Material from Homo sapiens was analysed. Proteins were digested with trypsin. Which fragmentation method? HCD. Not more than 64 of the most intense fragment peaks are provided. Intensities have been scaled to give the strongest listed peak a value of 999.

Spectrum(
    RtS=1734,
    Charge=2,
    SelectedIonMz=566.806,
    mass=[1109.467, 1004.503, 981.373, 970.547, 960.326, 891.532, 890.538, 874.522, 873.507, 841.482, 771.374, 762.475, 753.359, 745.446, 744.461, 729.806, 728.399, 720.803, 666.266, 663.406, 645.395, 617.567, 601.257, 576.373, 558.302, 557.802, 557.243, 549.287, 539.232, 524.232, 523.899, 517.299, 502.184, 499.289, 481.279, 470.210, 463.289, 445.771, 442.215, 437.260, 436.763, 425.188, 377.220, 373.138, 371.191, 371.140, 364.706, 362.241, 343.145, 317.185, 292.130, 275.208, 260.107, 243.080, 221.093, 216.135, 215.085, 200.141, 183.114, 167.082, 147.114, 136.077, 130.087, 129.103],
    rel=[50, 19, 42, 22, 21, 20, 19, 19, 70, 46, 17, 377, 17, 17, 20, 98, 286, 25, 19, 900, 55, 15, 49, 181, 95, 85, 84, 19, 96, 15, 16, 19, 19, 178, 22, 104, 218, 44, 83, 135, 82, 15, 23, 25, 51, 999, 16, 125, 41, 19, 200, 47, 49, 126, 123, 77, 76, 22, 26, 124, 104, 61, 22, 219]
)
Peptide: (pyro)-QMQVSLTSKK
P(correct): 0.99
Mods: cyclisation to pyroglutamate on the N-terminus
Elemental formula: C48H85N13O16S
Protein match: Proteinase-activated receptor 2 (F2RL1, P55085)
Protein positions: 369-378
Observed mass: 1131.597 Da
Order not shown by the fragments: Q1-M2
Labelled peaks: y1-H2O 129.103; y1-NH3 130.087; y1 147.114; a2 215.085; int SK 216.135; b2 243.080; int MQ 260.107; y2 275.208; int TSK 317.185; a3 343.145; y3 362.241; b3 371.140; y8-H2O++ 436.763; y8-NH3++ 437.260; a4 442.215; y8++ 445.771; y4 463.289; b4 470.210; b5-H2O 539.232; b5 557.243; p-H2O++ 557.802; p-H2O++ 13C 558.302; y5 576.373; y6-H2O 645.395; y6 663.406; y7-H2O 744.461; y7-NH3 745.446; b7-H2O 753.359; y7 762.475; b7 771.374; y8-NH3 873.507; y8 890.538